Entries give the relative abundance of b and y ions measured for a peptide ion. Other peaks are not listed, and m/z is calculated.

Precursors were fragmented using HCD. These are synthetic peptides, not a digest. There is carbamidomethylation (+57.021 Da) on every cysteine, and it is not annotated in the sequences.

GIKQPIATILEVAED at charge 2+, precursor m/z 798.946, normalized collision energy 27
BEGIN PEAKS
- x=134.045 y=7 y1
- x=171.113 y=16 b2
- x=263.087 y=51 y2
- x=299.208 y=14 b3
- x=334.124 y=64 y3
- x=405.248 y=8 b8(2+)
- x=427.266 y=45 b4
- x=433.193 y=34 y4
- x=461.790 y=33 b9(2+)
- x=518.332 y=35 b10(2+)
- x=524.319 y=7 b5
- x=562.235 y=19 y5
- x=582.853 y=100 b11(2+)
- x=632.387 y=44 b12(2+)
- x=637.403 y=35 b6
- x=667.906 y=22 b13(2+)
- x=675.320 y=19 y6
- x=708.440 y=41 b7
- x=732.427 y=17 b14(2+)
- x=788.404 y=8 y7
- x=809.488 y=33 b8
- x=889.451 y=7 y8
- x=922.572 y=48 b9
- x=960.488 y=7 y9
- x=1035.656 y=34 b10
- x=1164.699 y=70 b11
- x=1170.625 y=9 y11
- x=1263.767 y=60 b12
- x=1298.684 y=8 y12
- x=1334.804 y=37 b13
END PEAKS

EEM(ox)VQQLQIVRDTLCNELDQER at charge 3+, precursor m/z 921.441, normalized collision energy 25
BEGIN PEAKS
- x=175.119 y=8 y1
- x=259.092 y=6 b2
- x=406.128 y=27 b3
- x=432.220 y=12 y3
- x=505.196 y=6 b4
- x=532.227 y=8 y8(2+)
- x=547.247 y=11 y4
- x=660.331 y=14 y5
- x=774.857 y=51 y12(2+)
- x=824.391 y=30 y13(2+)
- x=880.933 y=42 y14(2+)
- x=903.417 y=27 y7
- x=944.963 y=54 y15(2+)
- x=1001.505 y=60 y16(2+)
- x=1063.447 y=28 y8
- x=1065.534 y=75 y17(2+)
- x=1129.563 y=100 y18(2+)
- x=1179.098 y=33 y19(2+)
END PEAKS

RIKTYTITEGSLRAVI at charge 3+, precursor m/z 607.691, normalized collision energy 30
BEGIN PEAKS
- x=132.102 y=15 y1
- x=231.170 y=2 y2
- x=250.171 y=2 b4(2+)
- x=270.192 y=3 b2
- x=331.703 y=2 b5(2+)
- x=382.227 y=10 b6(2+)
- x=398.287 y=6 b3
- x=438.769 y=15 b7(2+)
- x=458.309 y=6 y4
- x=473.272 y=5 y9(2+)
- x=489.293 y=10 b8(2+)
- x=499.335 y=7 b4
- x=553.814 y=15 b9(2+)
- x=571.393 y=8 y5
- x=580.338 y=4 y11(2+)
- x=582.325 y=5 b10(2+)
- x=658.425 y=15 y6
- x=662.398 y=11 b5
- x=715.446 y=100 y7
- x=760.433 y=5 b13(2+)
- x=763.446 y=20 b6
- x=795.952 y=16 b14(2+)
- x=844.489 y=72 y8
- x=845.486 y=40 b15(2+)
- x=876.530 y=20 b7
- x=945.536 y=100 y9
- x=977.578 y=3 b8
- x=1058.620 y=11 y10
- x=1159.668 y=2 y11
END PEAKS

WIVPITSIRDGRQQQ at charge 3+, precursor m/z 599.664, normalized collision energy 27
BEGIN PEAKS
- x=147.076 y=8 y1
- x=300.171 y=32 b2
- x=399.239 y=6 b3
- x=544.284 y=1 y9(2+)
- x=594.808 y=2 y10(2+)
- x=616.316 y=4 y5
- x=651.350 y=2 y11(2+)
- x=699.876 y=100 y12(2+)
- x=749.410 y=78 y13(2+)
- x=797.456 y=1 b7
- x=805.952 y=14 y14(2+)
END PEAKS

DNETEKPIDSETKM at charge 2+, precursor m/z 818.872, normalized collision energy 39
BEGIN PEAKS
- x=150.058 y=4 y1
- x=230.077 y=100 b2
- x=278.153 y=54 y2
- x=359.120 y=45 b3
- x=379.201 y=21 y3
- x=460.167 y=17 b4
- x=460.723 y=1 y8(2+)
- x=508.244 y=2 y4
- x=524.771 y=1 y9(2+)
- x=589.210 y=6 b5
- x=595.276 y=12 y5
- x=639.816 y=1 y11(2+)
- x=710.303 y=8 y6
- x=717.305 y=2 b6
- x=814.358 y=3 b7
- x=823.387 y=2 y7
- x=920.439 y=23 y8
- x=927.442 y=3 b8
- x=1042.469 y=3 b9
- x=1048.534 y=6 y9
- x=1177.577 y=1 y10
- x=1258.543 y=1 b11
- x=1278.625 y=1 y11
END PEAKS

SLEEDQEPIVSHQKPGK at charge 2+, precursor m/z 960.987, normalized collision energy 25
BEGIN PEAKS
- x=147.113 y=2 y1
- x=201.123 y=9 b2
- x=204.134 y=4 y2
- x=301.187 y=93 y3
- x=330.166 y=10 b3
- x=429.282 y=20 y4
- x=459.209 y=8 b4
- x=545.822 y=4 y10(2+)
- x=557.341 y=15 y5
- x=574.235 y=13 b5
- x=674.373 y=28 y12(2+)
- x=694.399 y=19 y6
- x=702.294 y=13 b6
- x=731.886 y=12 y13(2+)
- x=781.432 y=46 y7
- x=796.407 y=24 y14(2+)
- x=810.897 y=5 b14(2+)
- x=831.337 y=41 b7
- x=859.423 y=5 b15(2+)
- x=860.929 y=20 y15(2+)
- x=880.500 y=20 y8
- x=887.934 y=3 b16(2+)
- x=917.471 y=5 y16(2+)
- x=928.389 y=4 b8
- x=1041.474 y=9 b9
- x=1090.637 y=100 y10
- x=1140.542 y=16 b10
- x=1219.679 y=18 y11
- x=1227.574 y=4 b11
- x=1347.738 y=8 y12
- x=1364.633 y=7 b12
- x=1462.765 y=5 y13
- x=1492.691 y=12 b13
- x=1591.807 y=3 y14
- x=1620.786 y=41 b14
END PEAKS

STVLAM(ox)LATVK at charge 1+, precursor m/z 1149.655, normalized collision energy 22
BEGIN PEAKS
- x=418.266 y=80 y4
- x=531.350 y=55 y5
- x=678.385 y=60 y6
- x=732.396 y=80 b7
- x=803.433 y=95 b8
- x=904.481 y=96 b9
- x=1003.549 y=100 b10
END PEAKS

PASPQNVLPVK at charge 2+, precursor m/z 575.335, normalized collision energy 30
BEGIN PEAKS
- x=147.113 y=53 y1
- x=169.097 y=84 b2
- x=246.181 y=8 y2
- x=256.129 y=75 b3
- x=343.234 y=77 y3
- x=447.774 y=45 y8(2+)
- x=456.318 y=16 y4
- x=491.290 y=25 y9(2+)
- x=595.283 y=9 b6
- x=669.429 y=15 y6
- x=694.352 y=16 b7
- x=797.488 y=8 y7
- x=807.436 y=20 b8
- x=894.541 y=100 y8
- x=981.573 y=70 y9
- x=1052.610 y=28 y10
END PEAKS

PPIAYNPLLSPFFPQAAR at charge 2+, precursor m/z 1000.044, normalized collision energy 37
BEGIN PEAKS
- x=175.119 y=18 y1
- x=195.113 y=12 b2
- x=308.197 y=33 b3
- x=379.234 y=51 b4
- x=445.252 y=7 y4
- x=542.297 y=38 b5
- x=542.305 y=38 y5
- x=656.340 y=19 b6
- x=689.373 y=7 y6
- x=933.494 y=35 y8
- x=1020.526 y=30 y9
- x=1133.610 y=17 y10
- x=1246.694 y=10 y11
- x=1343.747 y=100 y12
- x=1457.783 y=31 b13
- x=1457.790 y=31 y13
- x=1620.853 y=21 y14
- x=1691.890 y=14 y15
- x=1804.974 y=6 y16
END PEAKS

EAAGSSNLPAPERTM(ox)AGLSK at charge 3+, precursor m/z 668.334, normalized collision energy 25
BEGIN PEAKS
- x=147.113 y=1 y1
- x=201.087 y=10 b2
- x=234.145 y=2 y2
- x=272.124 y=5 b3
- x=329.146 y=2 b4
- x=553.287 y=12 y10(2+)
- x=588.806 y=3 y11(2+)
- x=637.332 y=100 y12(2+)
- x=693.874 y=14 y13(2+)
- x=730.337 y=3 b8
- x=750.896 y=18 y14(2+)
- x=794.412 y=29 y15(2+)
- x=837.928 y=13 y16(2+)
- x=866.438 y=33 y17(2+)
- x=901.957 y=26 y18(2+)
- x=937.475 y=4 y19(2+)
END PEAKS

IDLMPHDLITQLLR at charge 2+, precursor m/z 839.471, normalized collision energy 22
BEGIN PEAKS
- x=175.119 y=15 y1
- x=288.203 y=9 y2
- x=342.202 y=29 b3
- x=473.243 y=17 b4
- x=554.827 y=6 y9(2+)
- x=603.354 y=100 y10(2+)
- x=630.393 y=5 y5
- x=668.874 y=13 y11(2+)
- x=725.416 y=63 y12(2+)
- x=782.929 y=6 y13(2+)
- x=971.588 y=4 y8
- x=1048.550 y=6 b9
- x=1108.647 y=5 y9
- x=1205.700 y=53 y10
END PEAKS

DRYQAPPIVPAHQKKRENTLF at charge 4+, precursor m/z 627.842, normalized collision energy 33
BEGIN PEAKS
- x=166.086 y=13 y1
- x=272.135 y=4 b2
- x=279.170 y=2 y2
- x=282.132 y=11 b4(2+)
- x=317.651 y=15 b5(2+)
- x=366.177 y=37 b6(2+)
- x=414.704 y=21 b7(2+)
- x=435.199 y=4 b3
- x=471.246 y=4 b8(2+)
- x=490.272 y=2 y12(3+)
- x=494.261 y=1 y4
- x=518.301 y=1 y8(2+)
- x=520.780 y=1 b9(2+)
- x=523.295 y=1 y13(3+)
- x=563.257 y=28 b4
- x=577.321 y=1 b15(3+)
- x=582.330 y=2 y9(2+)
- x=593.341 y=6 y15(3+)
- x=604.825 y=1 b11(2+)
- x=625.691 y=20 y16(3+)
- x=629.355 y=1 b16(3+)
- x=634.294 y=100 b5
- x=650.860 y=13 y10(2+)
- x=686.378 y=4 y11(2+)
- x=731.347 y=3 b6
- x=734.905 y=83 y12(2+)
- x=744.066 y=1 b19(3+)
- x=779.405 y=3 y6
- x=781.761 y=1 b20(3+)
- x=784.439 y=21 y13(2+)
- x=840.981 y=7 y14(2+)
- x=889.507 y=35 y15(2+)
- x=907.500 y=3 y7
- x=938.034 y=8 y16(2+)
- x=941.484 y=13 b8
- x=1035.595 y=4 y8
- x=1040.552 y=3 b9
- x=1163.653 y=3 y9
- x=1300.712 y=1 y10
- x=1468.802 y=1 y12
END PEAKS